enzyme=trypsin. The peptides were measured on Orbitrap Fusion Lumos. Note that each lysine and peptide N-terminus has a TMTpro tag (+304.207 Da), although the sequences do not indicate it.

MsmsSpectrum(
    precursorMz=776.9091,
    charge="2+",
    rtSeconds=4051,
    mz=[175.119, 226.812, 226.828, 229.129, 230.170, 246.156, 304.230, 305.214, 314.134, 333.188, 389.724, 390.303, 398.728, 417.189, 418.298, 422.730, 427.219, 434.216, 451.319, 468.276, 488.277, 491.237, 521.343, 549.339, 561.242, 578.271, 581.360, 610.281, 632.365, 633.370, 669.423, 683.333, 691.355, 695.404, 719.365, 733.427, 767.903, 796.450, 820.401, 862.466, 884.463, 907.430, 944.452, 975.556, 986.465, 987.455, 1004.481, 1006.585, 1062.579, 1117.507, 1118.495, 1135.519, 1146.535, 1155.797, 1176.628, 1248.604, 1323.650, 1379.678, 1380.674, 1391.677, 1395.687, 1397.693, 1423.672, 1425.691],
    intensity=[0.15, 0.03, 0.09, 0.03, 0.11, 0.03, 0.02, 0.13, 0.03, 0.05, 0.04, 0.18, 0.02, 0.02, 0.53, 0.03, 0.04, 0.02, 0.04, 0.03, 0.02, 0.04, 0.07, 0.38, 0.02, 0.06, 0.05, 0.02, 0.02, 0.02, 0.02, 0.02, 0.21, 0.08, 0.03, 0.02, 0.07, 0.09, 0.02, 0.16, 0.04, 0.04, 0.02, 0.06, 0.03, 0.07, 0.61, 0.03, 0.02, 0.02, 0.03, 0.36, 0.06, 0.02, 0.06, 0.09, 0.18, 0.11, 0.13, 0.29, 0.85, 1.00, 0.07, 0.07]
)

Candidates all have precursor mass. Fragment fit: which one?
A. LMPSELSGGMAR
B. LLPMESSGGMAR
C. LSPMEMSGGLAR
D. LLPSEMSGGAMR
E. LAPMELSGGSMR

The answer is LMPSELSGGMAR, option A. The number of matched b and y ions is 17 for A, 10 for B, 8 for C, 9 for D and 3 for E.

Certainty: 99%
Peak labels: 175.119 = y1, 246.156 = y2, 434.216 = y4, 491.237 = y5, 578.271 = y6, 691.355 = y7, 820.401 = y8, 907.430 = y9, 1004.481 = y10, 1135.519 = y11, 418.298 = b1, 549.339 = b2, 733.427 = b4, 862.466 = b5, 975.556 = b6, 1062.579 = b7, 1176.628 = b9, 229.129 = y2-NH3, 417.189 = y4-NH3, 561.242 = y6-NH3, 986.465 = y10-H2O, 987.455 = y10-NH3, 1117.507 = y11-H2O, 1118.495 = y11-NH3, 390.303 = a1, 521.343 = a2, 767.903 = p-H2O^2, 314.134 = PSE internal, 427.219 = PSEL internal, 305.214 = tag ion